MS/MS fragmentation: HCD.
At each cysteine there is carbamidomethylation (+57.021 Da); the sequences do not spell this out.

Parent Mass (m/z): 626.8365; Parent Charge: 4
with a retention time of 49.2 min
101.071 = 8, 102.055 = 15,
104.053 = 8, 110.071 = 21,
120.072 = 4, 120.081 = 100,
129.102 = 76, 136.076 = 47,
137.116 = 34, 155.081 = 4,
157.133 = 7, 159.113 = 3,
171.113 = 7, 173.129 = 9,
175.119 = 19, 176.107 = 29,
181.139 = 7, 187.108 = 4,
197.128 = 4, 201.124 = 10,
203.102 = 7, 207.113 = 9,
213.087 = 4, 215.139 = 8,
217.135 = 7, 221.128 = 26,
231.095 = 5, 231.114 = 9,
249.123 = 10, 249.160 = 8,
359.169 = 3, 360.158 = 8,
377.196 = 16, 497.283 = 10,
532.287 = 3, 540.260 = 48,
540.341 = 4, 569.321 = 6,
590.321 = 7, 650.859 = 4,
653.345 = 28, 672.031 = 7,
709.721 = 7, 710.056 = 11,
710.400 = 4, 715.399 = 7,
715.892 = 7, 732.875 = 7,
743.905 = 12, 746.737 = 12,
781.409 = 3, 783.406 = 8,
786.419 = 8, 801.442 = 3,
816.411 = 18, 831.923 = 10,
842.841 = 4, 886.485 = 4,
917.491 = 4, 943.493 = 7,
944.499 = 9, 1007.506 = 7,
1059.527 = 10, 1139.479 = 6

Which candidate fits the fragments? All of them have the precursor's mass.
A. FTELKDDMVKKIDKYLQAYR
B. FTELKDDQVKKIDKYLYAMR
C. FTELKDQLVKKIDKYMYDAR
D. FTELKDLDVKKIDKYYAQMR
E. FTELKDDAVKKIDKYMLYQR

FTELKDDQVKKIDKYLYAMR, labeled B. Matched b and y fragment ions: 7 for A, 14 for B, 7 for C, 6 for D and 6 for E.

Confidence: very strong
Fragment assignments:
- 120.081: immonium F
- 540.260: y4
- 136.076: immonium Y
- 653.345: y5
- 221.128: a2
- 175.119: y1
- 816.411: y6
- 377.196: y3
- 102.055: immonium E
- 710.056: b17^3
- 249.123: b2
- 1059.527: y8
- 231.114: b2-H2O
- 944.499: y7
- 104.053: immonium M
- 101.071: immonium Q
- 786.419: y19^3
- 360.158: b3-H2O
- 943.493: y15^2
- 672.031: y16^3
- 709.721: y17^3
- 917.491: b15-H2O^2
- 650.859: y10^2